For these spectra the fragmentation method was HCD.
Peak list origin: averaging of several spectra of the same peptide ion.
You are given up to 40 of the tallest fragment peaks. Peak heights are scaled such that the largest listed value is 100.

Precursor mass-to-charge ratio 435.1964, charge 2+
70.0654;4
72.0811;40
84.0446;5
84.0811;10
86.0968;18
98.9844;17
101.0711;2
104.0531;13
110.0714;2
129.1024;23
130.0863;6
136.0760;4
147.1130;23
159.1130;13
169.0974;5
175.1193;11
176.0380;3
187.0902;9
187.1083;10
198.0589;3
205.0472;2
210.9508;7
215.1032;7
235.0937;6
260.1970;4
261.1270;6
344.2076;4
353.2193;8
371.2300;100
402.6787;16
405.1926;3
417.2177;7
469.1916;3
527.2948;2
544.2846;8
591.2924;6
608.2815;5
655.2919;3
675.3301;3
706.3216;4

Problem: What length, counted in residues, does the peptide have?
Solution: The peptide has 7 residues.

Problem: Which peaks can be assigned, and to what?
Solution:
175.12 → y1 +R
469.19 → y3 +M(ox)M(ox)
655.29 → y5 +SV
215.10 → b2 +VD
405.19 → y3-CH4SO
591.29 → y5-CH4SO
706.32 → y6-CH4SO
187.11 → a2
72.08 → immonium V
104.05 → immonium M

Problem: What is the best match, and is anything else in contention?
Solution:
* VDSVM(ox)M(ox)R, probability 99%

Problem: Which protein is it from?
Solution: Oligopeptide transport system permease protein OppC (oppC, P0AFH6), residues 133 to 139.

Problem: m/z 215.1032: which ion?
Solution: The ion b2 gives the peak at m/z 215.1032; it corresponds to the first 2 residues (VD), charge 1+.

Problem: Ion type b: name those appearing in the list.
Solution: b2.